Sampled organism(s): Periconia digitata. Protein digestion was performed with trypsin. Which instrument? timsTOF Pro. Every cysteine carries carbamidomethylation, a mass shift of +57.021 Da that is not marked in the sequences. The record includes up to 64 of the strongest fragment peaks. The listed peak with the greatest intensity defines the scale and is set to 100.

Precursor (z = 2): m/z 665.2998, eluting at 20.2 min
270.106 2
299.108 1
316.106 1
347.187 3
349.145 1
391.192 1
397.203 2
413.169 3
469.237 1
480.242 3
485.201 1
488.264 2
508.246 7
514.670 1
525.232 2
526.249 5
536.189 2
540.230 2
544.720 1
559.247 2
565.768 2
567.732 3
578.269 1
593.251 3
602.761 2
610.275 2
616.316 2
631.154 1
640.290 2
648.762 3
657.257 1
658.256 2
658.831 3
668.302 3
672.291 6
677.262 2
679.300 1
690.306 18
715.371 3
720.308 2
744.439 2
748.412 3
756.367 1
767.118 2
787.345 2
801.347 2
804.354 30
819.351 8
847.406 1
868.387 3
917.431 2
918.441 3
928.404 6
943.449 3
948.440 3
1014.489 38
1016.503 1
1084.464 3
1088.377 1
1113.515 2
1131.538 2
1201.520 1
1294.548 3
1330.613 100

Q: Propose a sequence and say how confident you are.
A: EGEPINPMDAEK
Confidence in the match: confident

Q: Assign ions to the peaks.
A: 347.187 [y3]; 397.203 [int(GEPI)]; 413.169 [b4]; 508.246 [b5-H2O]; 526.249 [b5]; 593.251 [y5]; 640.290 [b6]; 668.302 [int(PINPMD)]; 672.291 [y6-H2O]; 690.306 [y6]; 720.308 [b7-NH3]; 804.354 [y7]; 868.387 [b8]; 917.431 [y8]; 1014.489 [y9]